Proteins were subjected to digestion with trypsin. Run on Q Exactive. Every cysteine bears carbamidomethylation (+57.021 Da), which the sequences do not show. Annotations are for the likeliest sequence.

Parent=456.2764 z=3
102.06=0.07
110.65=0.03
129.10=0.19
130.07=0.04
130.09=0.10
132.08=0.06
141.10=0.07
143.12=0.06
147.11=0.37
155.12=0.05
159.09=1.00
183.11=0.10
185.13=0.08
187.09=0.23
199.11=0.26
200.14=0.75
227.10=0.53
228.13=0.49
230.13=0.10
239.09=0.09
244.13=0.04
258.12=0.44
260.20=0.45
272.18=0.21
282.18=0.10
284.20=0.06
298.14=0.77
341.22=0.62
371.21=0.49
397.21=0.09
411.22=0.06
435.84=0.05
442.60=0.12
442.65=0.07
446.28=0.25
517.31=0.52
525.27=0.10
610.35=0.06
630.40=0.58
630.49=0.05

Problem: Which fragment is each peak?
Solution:
147.11  y1 +K
260.20  y2 +I
446.28  y3 +W
517.31  y4 +A
630.40  y5 +L
228.13  b2 +NL
341.22  b3 +I
129.10  y1-H2O
130.09  y1-NH3
200.14  a2
185.13  internal LA
199.11  internal PE-CO
227.10  internal PE
230.13  internal AW-CO
258.12  internal AW
284.20  internal AVL
298.14  internal PEA
371.21  internal LAW
397.21  internal PEAV
411.22  internal IPEA
102.06  immonium E
159.09  immonium W

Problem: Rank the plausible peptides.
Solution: NLIPEAVLAWIK, very high